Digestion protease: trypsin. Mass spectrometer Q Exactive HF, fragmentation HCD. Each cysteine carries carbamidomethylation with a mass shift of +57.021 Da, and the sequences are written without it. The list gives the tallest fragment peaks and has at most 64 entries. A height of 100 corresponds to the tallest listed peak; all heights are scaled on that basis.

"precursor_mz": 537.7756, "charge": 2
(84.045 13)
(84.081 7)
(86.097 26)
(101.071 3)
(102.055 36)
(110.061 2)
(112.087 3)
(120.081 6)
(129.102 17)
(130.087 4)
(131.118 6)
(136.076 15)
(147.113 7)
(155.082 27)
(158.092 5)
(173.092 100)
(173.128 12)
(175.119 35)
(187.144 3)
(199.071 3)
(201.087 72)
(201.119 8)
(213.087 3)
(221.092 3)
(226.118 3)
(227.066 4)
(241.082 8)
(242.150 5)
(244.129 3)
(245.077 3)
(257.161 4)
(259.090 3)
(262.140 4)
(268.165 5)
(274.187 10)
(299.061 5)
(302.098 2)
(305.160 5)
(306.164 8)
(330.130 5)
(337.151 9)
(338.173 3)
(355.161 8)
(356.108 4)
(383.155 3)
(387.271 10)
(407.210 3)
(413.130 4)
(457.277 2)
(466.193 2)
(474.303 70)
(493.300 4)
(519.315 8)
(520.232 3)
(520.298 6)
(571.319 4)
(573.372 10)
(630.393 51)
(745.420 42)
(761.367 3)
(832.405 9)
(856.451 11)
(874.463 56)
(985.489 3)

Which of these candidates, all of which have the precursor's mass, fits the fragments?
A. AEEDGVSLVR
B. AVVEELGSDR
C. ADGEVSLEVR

Option: A; peptide: AEEDGVSLVR.

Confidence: 99%
Peak annotations: 84.045 (immonium E-H2O), 86.097 (immonium L/I), 102.055 (immonium E), 112.087 (immonium R-NH3), 158.092 (y1-NH3), 173.092 (a2), 175.119 (y1), 201.087 (b2), 226.118 (internal GVS-H2O), 227.066 (internal ED-H2O), 241.082 (internal EE-H2O), 244.129 (internal GVS), 245.077 (internal ED), 257.161 (y2-NH3), 259.090 (internal EE), 274.187 (y2), 302.098 (internal EDG), 330.130 (b3), 387.271 (y3), 457.277 (y4-NH3), 474.303 (y4), 573.372 (y5), 630.393 (y6), 745.420 (y7), 856.451 (y8-H2O), 874.463 (y8), 985.489 (y9-H2O)